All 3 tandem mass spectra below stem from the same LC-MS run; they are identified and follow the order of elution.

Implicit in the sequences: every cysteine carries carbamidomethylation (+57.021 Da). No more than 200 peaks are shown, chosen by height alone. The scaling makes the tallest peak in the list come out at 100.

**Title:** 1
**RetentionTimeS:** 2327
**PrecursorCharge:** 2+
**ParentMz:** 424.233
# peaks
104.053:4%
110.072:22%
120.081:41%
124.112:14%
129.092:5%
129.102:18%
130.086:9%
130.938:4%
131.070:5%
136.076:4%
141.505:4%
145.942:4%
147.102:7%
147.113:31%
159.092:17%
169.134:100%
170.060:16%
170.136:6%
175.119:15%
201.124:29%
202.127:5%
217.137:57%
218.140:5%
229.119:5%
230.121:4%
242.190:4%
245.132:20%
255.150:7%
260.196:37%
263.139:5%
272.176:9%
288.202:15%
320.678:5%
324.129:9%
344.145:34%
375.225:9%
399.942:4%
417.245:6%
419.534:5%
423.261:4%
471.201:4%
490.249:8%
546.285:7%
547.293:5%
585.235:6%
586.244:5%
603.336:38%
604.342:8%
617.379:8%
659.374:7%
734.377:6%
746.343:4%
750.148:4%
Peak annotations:
147.113  y1
260.196  y2
375.225  y3
490.249  y4
603.336  y5
734.377  y6
245.132  b2
129.102  y1-H2O
130.086  y1-NH3
217.137  a2
344.145  internal LDD
104.053  M immonium
218.140  a2 13C
604.342  y5 13C
Interpretation: LMLDDLK (very strong)
PTMs: none | Cleavages seen: 6 of 6 | Observed mass: 846.451 Da

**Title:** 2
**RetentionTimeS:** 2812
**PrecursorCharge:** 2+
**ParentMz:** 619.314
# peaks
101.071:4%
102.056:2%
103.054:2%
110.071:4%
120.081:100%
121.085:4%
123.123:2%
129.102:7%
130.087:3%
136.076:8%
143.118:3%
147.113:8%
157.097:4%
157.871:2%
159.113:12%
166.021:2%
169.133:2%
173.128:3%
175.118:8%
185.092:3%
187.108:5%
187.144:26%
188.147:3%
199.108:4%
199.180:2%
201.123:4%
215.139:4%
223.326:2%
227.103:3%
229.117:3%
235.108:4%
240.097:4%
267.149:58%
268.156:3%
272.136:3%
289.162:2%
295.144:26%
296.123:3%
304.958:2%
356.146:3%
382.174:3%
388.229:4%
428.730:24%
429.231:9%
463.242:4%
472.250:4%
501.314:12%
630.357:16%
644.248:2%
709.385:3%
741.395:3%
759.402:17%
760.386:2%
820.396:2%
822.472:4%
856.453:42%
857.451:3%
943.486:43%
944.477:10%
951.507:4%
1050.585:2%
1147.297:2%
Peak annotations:
175.118  y1
289.162  y2
388.229  y3
501.314  y4
630.357  y5
759.402  y6
856.453  y7
428.730  y7^2+
943.486  y8
472.250  y8^2+
295.144  b2
382.174  b3
272.136  y2-NH3
741.395  y6-H2O
463.242  y8-H2O^2+
267.149  a2
157.097  internal SP-CO
185.092  internal SP
199.108  internal PE-CO
227.103  internal PE
235.108  internal FS
356.146  internal PEE
102.056  E immonium
120.081  F immonium
121.085  F immonium 13C
429.231  y7^2+ 13C
857.451  y7 13C
Interpretation: FFSPEELVNR (very strong)
PTMs: none | Cleavages seen: 8 of 9 | Observed mass: 1236.613 Da

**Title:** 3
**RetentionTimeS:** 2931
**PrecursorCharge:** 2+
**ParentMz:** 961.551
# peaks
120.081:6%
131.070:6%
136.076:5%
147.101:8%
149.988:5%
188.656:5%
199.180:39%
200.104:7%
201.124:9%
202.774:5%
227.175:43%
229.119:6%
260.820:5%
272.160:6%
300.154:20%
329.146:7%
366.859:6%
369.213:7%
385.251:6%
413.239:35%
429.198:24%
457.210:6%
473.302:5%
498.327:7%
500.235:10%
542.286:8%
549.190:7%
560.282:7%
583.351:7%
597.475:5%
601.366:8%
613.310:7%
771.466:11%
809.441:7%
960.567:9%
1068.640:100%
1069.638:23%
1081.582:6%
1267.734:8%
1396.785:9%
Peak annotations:
601.366  y5
771.466  y7
1068.640  y10
1267.734  y12
1396.785  y13
227.175  b2
413.239  b4
199.180  a2
200.104  internal AQ
201.124  internal SI
229.119  internal DI
272.160  internal SIA
300.154  internal IAD
329.146  internal EAQ
369.213  internal PSIA
429.198  internal ADIE
1069.638  y10 13C
Interpretation: LIADIEAQPSIAVQNVLK (strong)
PTMs: none | Cleavages seen: 7 of 17 | Observed mass: 1921.087 Da

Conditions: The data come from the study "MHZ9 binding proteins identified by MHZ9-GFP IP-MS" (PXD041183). The sample under study is from Oryza sativa. Recorded for this sample: material: etiolated seedlings; treatment: ethylene; dose: 10 μL/L; time: 8 h ethylene, 2-day-old seedlings; extract: GFP-Trap immunoprecipitation. enzyme=trypsin. The peptides were measured on Q Exactive.